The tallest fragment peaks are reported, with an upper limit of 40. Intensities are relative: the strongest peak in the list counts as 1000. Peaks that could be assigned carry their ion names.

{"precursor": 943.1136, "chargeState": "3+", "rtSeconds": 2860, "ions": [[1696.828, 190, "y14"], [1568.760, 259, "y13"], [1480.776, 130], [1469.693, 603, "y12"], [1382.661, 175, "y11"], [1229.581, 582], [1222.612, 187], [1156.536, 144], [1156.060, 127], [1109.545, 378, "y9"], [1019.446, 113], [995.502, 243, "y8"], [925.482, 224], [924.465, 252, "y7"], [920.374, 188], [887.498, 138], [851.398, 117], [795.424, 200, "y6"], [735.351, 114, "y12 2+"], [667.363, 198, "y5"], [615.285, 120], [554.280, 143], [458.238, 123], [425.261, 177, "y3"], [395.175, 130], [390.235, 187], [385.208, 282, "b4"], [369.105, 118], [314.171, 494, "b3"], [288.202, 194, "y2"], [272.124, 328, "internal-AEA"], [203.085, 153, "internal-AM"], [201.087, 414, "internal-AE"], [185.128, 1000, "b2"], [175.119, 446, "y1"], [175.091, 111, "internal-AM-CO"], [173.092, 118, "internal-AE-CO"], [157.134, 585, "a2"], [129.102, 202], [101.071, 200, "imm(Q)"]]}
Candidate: LAEAMDSGQNLQVSC(cam)LNAEQNQHLR via the M+1 peak
Match confidence: good
Explained intensity: 71%; From protein: Hydroxyproline dehydrogenase (PRODH2, Q9UF12); Observed mass: 2826.319 Da (M+1 peak)

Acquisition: The sample material stems from Homo sapiens. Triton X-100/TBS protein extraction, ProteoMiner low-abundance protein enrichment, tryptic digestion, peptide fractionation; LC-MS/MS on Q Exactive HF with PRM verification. Recorded for this sample: material: liver tissue; method: LC-MS/MS, Q Exactive HF. Cleaved with trypsin. Fragment ions were generated by HCD.